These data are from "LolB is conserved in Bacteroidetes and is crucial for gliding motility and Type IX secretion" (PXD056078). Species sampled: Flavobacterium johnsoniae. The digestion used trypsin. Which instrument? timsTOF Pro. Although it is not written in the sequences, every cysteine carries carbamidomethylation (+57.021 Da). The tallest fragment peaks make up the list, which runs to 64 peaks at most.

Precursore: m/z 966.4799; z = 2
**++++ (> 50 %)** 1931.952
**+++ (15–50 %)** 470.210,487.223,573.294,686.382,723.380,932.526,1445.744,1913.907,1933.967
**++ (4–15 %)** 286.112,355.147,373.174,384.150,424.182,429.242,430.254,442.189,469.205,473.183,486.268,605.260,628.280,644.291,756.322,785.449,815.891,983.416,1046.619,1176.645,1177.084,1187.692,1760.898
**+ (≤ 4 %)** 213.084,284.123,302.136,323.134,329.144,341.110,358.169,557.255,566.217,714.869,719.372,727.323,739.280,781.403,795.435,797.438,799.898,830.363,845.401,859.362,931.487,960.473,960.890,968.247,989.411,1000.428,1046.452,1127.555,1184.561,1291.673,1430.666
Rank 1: ATEANPGDMIFVLSGPANK - high, 99%
Molecular formula: C84H134N22O28S; Calculated mass: 1930.9459 Da; Precursor mass error: -0.3 ppm; Share of listed intensity explained: 60%; Backbone bonds with an ion: 11 of 18; Measured neutral mass: 1930.945 Da
Annotated peaks: 1931.952 is precursor, 487.223 is b5, 686.382 is y7, 723.380 is y14(2+), 1445.744 is y14, 573.294 is y6, 932.526 is y9, 429.242 is y4, 486.268 is y5, 785.449 is y8, 373.174 is b4, 1176.645 is y11, 756.322 is b8, 469.205 is b5-H2O, 384.150 is int(NPGD), 983.416 is b10-NH3, 714.869 is y14-NH3(2+), 302.136 is b3, 1291.673 is y12, 739.280 is b8-NH3, 1000.428 is b10, 284.123 is b3-H2O